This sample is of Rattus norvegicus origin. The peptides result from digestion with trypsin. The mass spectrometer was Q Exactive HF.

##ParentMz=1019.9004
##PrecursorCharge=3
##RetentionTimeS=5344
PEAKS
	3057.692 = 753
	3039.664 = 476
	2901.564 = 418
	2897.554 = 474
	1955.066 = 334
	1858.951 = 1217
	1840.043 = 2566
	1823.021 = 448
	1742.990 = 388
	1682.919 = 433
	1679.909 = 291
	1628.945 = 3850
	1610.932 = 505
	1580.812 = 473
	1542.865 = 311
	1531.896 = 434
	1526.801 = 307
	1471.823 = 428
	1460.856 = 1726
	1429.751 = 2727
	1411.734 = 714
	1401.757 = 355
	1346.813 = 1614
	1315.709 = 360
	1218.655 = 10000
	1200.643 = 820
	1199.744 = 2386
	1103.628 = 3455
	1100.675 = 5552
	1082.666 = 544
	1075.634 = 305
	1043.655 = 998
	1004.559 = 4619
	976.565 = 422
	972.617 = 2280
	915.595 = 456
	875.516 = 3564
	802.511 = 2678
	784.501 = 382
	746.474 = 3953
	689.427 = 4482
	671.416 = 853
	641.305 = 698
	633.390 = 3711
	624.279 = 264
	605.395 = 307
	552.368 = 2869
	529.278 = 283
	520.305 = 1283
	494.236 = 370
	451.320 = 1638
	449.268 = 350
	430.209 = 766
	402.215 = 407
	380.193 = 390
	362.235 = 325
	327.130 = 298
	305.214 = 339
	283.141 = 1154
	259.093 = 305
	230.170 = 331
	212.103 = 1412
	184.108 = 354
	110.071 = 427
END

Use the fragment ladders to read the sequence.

Precursor record: m/z 1019.9004 | charge 3+ | neutral mass 3056.679 Da.

y series read C-terminus first; origin at water plus a proton (19.018):
y1 451.320: +432.302 = K(+304.21)
y2 552.368: +101.048 = T
y3 689.427: +137.059 = H
y4 802.511: +113.084 = L/I
y5 915.595: +113.084 = L/I
y6 972.617: +57.022 = G
y7 1043.655: +71.038 = A
y8 1100.675: +57.020 = G
y9 1199.744: +99.069 = V
y10 1346.813: +147.069 = F
y11 1460.856: +114.043 = N
y12 1531.896: +71.040 = A
y13 1628.945: +97.049 = P
y14 1742.990: +114.045 = N
y15 1840.043: +97.053 = P
y16 1955.066: +115.023 = D
Gap between the last y ion and the whole peptide (MH+): 1102.62 = a gap (residues unknown)

From a start of one proton (1.007), the b ions read from the N-terminal end:
b1 362.235: +361.228 = G with the terminal +304.21
b2 449.268: +87.033 = S
b3 520.305: +71.037 = A
b4 633.390: +113.085 = L/I
b5 746.474: +113.084 = L/I
b6 875.516: +129.042 = E
b7 1004.559: +129.043 = E
b8 1103.628: +99.069 = V
b9 1218.655: +115.027 = D
b10 1315.709: +97.054 = P
b11 1429.751: +114.042 = N
b12 1526.801: +97.050 = P
b(n) 1858.951: +332.150 = a gap (residues unknown)

[+304.2071]-GSALLEEVDPNPANFVGAGIIHTK[+304.2071] matches; calculated mass 3056.679 Da. These steps cannot tell L from I.

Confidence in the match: confident, 99%
Interpreted peaks:
| m/z | ion |
|---|---|
| 110.071 | immonium H |
| 184.108 | internal PN-CO |
| 212.103 | internal PN |
| 259.093 | internal EE |
| 283.141 | internal NPA |
| 305.214 | cleaved tag |
| 327.130 | internal DPN |
| 362.235 | b1+ |
| 380.193 | internal PNPA |
| 430.209 | internal PANF |
| 449.268 | b2+ |
| 451.320 | y1+ |
| 494.236 | internal PNPAN |
| 520.305 | b3+ |
| 529.278 | internal PANFV |
| 552.368 | y2+ |
| 605.395 | a4+ |
| 633.390 | b4+ |
| 641.305 | internal PNPANF |
| 671.416 | y3-H2O+ |
| 689.427 | y3+ |
| 746.474 | b5+ |
| 784.501 | y4-H2O+ |
| 802.511 | y4+ |
| 875.516 | b6+ |
| 915.595 | y5+ |
| 972.617 | y6+ |
| 976.565 | a7+ |
| 1004.559 | b7+ |
| 1043.655 | y7+ |
| 1075.634 | a8+ |
| 1082.666 | y8-H2O+ |
| 1100.675 | y8+ |
| 1103.628 | b8+ |
| 1199.744 | y9+ |
| 1200.643 | b9-H2O+ |
| 1218.655 | b9+ |
| 1315.709 | b10+ |
| 1346.813 | y10+ |
| 1401.757 | a11+ |
| 1411.734 | b11-H2O+ |
| 1429.751 | b11+ |
| 1460.856 | y11+ |
| 1526.801 | b12+ |
| 1531.896 | y12+ |
| 1580.812 | b13-NH3+ |
| 1610.932 | y13-H2O+ |
| 1628.945 | y13+ |
| 1742.990 | y14+ |
| 1823.021 | y15-NH3+ |
| 1840.043 | y15+ |
| 1858.951 | b15+ |
| 1955.066 | y16+ |
| 3057.692 | precursor+ |